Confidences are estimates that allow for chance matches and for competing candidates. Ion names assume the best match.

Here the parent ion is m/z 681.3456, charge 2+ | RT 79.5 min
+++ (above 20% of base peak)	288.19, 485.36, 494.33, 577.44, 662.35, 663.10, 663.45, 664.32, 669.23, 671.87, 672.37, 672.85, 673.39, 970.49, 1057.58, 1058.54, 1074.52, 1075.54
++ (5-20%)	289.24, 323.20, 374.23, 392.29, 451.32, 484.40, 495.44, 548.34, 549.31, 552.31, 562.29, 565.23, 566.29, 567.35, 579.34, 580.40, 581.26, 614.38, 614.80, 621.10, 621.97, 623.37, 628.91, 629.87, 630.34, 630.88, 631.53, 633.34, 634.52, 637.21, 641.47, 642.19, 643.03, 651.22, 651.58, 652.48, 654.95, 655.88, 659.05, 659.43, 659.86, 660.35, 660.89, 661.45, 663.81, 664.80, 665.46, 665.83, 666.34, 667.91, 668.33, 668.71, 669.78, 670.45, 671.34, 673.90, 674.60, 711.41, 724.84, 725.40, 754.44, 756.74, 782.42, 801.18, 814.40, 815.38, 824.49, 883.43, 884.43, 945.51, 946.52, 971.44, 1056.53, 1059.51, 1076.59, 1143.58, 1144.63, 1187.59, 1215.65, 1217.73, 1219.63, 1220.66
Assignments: y2 at 288.19, y4 at 548.34, y5 at 711.41, y6 at 782.42, y7 at 883.43, y8 at 970.49, b1 at 392.29, b3 at 580.40, b4 at 651.22, b5 at 814.40, b6 at 945.51, b7 at 1074.52, b8 at 1187.59, b3-H2O at 562.29, b4-H2O at 633.34, b7-H2O at 1056.53, a2 at 451.32, a3 at 552.31, precursor-H2O++ at 672.37, b5 isotope at 815.38, y7 isotope at 884.43, y8 isotope at 971.44, b7 isotope at 1075.54
Peptide call: (itraq8)-SSTAYMELR (prob. 90%)
Modified residues: an iTRAQ 8-plex tag on the N-terminus
Precursor mass error: -14.5 ppm
Backbone bonds with an ion: 8 of 8
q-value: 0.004
Termini: one end was not made by the enzyme
Order taken from the database: none

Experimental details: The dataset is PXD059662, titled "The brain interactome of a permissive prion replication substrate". Sample: Mus musculus. Sample conditions: material: brain; treatment: in vivo formaldehyde crosslinking (transcardiac perfusion); extract: anti-PrP immunoprecipitation eluate (HuM-D18 Fab), tryptic peptides. Digestion was done with trypsin. Instrument = Orbitrap Fusion; fragmentation = CID. Fragment m/z values are accurate only to about 0.5.